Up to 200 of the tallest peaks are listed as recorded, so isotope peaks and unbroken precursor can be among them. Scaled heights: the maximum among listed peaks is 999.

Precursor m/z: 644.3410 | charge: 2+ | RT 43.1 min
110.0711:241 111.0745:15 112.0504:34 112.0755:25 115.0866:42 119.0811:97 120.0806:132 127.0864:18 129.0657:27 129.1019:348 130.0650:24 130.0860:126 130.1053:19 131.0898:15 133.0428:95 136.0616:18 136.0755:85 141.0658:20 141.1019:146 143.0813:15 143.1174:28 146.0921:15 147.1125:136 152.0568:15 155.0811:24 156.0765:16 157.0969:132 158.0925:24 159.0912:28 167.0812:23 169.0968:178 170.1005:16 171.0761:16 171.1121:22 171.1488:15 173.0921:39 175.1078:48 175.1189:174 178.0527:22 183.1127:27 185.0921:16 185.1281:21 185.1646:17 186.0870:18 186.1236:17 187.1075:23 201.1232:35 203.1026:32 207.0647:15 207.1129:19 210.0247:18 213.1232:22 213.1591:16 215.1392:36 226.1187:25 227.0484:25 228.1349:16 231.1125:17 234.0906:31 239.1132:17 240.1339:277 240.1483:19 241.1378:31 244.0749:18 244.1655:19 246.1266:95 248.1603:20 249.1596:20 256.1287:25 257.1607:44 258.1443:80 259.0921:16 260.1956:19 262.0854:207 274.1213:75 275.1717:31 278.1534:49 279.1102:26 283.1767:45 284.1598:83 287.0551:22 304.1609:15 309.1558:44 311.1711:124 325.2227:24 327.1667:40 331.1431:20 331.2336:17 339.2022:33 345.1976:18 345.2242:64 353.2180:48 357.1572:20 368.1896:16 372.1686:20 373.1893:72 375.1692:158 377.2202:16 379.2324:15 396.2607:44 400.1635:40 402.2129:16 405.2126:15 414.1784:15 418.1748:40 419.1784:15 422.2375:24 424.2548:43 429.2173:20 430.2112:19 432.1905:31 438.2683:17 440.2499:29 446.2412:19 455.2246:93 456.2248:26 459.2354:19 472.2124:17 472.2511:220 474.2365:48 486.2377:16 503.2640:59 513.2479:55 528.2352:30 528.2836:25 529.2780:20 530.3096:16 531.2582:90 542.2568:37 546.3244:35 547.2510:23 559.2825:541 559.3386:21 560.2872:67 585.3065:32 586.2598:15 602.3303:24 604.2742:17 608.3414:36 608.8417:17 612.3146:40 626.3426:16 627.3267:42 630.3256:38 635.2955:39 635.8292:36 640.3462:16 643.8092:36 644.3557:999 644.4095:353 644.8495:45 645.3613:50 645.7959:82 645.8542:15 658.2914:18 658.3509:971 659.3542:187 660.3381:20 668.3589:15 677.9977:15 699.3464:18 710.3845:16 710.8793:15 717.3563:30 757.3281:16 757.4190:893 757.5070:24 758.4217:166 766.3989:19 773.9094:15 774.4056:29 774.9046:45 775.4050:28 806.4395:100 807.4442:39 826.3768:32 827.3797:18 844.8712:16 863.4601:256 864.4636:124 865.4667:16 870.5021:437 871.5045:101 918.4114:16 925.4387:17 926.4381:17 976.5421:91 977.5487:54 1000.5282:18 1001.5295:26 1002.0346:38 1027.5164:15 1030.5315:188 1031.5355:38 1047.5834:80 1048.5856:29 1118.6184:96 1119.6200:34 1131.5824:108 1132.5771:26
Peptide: GVTC(+57.02)LVVSPAER, probability 99%
PTMs: carbamidomethylation on C4; Molecular formula: C54H94N16O18S; Mass error: +1.7 ppm; Intensity explained: 51%; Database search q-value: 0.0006; Neutral mass: 1286.667 Da
Fragment assignments: a2 129.1019, a2 M+1 130.1053, imm. C(cam) 133.0428, b2 157.0969, y1-NH3 158.0925, int. SP-H2O 167.0812, y1 175.1189, int. VT-H2O 183.1127, int. SP 185.0921, int. LV-CO 185.1646, int. VS 187.1075, int. VT 201.1232, int. LV 213.1591, int. TC(+57.02)-CO 234.0906, b3-H2O 240.1339, b3-H2O M+1 241.1378, int. TC(+57.02)-H2O 244.0749, int. C(+57.02)L-CO 246.1266, int. SPA 256.1287, b3 258.1443, int. TC(+57.02) 262.0854, int. C(+57.02)L 274.1213, int. VSP 284.1598, y2 304.1609, int. TC(+57.02)L-H2O 357.1572, int. C(+57.02)LV 373.1893, int. TC(+57.02)L 375.1692, b4-H2O 400.1635, b4 418.1748, b4 M+1 419.1784, y4-NH3 455.2246, y4-NH3 M+1 456.2248, y4 472.2511, int. VTC(+57.02)L 474.2365, a5 503.2640, b5-H2O 513.2479, b5 531.2582, y5-NH3 542.2568, y5 559.2825, y5 M+1 560.2872, a6 602.3303, b6-H2O 612.3146, b6 630.3256, precursor-NH3++ 635.8292, y6-H2O 640.3462, y6 658.3509, y6 M+1 659.3542, y7 757.4190, y7 M+1 758.4217, y8 870.5021, y8 M+1 871.5045, y9 1030.5315, y9 M+1 1031.5355, y10 1131.5824, y10 M+1 1132.5771
Probably mixed in: APAALGPYSQAIK, charge 2, m/z 643.86; its peaks: y1 147.1125, b2 169.0968, y2 260.1956, b4 311.1711, y3 331.2336, b5 424.2548, y5 546.3244, y7 806.4395, y8 863.4601, y9 976.5421, b11 1027.5164, y10 1047.5834, y11 1118.6184

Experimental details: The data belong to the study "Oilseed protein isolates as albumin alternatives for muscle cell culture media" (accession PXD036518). The digestion used trypsin. Fragment spectra were generated by HCD and measured on Orbitrap Exploris 480.